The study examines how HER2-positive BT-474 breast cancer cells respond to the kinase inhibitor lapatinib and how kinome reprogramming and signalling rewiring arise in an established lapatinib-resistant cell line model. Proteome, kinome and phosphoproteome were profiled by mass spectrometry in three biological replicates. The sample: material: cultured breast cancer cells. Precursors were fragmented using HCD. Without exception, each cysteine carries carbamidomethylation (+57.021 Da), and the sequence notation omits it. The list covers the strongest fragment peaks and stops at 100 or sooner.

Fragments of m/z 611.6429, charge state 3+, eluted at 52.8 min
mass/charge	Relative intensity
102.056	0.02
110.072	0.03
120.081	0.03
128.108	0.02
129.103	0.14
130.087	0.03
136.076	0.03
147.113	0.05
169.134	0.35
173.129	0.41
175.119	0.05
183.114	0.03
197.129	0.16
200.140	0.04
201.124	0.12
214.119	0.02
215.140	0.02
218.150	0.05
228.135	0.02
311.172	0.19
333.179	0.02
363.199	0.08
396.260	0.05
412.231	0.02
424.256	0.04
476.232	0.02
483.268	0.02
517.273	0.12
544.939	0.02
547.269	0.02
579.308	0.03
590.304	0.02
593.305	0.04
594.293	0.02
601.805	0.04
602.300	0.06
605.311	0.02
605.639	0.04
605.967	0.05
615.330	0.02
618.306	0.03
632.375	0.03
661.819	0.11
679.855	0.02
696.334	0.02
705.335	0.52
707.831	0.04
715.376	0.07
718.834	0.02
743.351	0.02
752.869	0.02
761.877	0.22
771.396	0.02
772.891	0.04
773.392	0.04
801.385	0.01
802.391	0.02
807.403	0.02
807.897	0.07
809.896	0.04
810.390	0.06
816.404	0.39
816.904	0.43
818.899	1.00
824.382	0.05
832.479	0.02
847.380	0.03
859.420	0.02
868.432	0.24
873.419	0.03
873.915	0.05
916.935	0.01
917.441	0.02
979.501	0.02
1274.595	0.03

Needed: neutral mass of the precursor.
The neutral mass is 1831.907 Da, from (m/z − 1.00728) × 3.

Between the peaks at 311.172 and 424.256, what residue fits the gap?
The spacing of 113.084 matches leucine or isoleucine (L/I), whose residue mass is 113.084.

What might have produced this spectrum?
PVNISSSDLTGRQDTSR
Probability: 99%
Not ruled out: none

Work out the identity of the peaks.
175.119	y1
363.199	y3
517.273	y9++
618.306	y11++
661.819	y12++
705.335	y13++
761.877	y14++
818.899	y15++
868.432	y16++
197.129	b2
311.172	b3
424.256	b4
696.334	y13-H2O++
752.869	y14-H2O++
809.896	y15-H2O++
810.390	y15-NH3++
859.420	y16-H2O++
605.311	b12-H2O++
169.134	a2
396.260	a4
605.639	prec-H2O+++
605.967	prec-NH3+++
173.129	int IS-CO
183.114	int IS-H2O
200.140	int NI-CO
201.124	int IS
214.119	int VN
215.140	int LT
228.135	int NI

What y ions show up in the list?
y1, y3, y9, y11, y12, y13, y14, y15 and y16.

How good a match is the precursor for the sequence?
Using the theoretical m/z of 611.6414, one obtains an error of +2.4 ppm.

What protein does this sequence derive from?
Casein kinase I isoform delta (CSNK1D, P48730), residues 378 to 394.

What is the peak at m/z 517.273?
Identity of m/z 517.273: y9++ - the last 9 residues (LTGRQDTSR), charge 2+.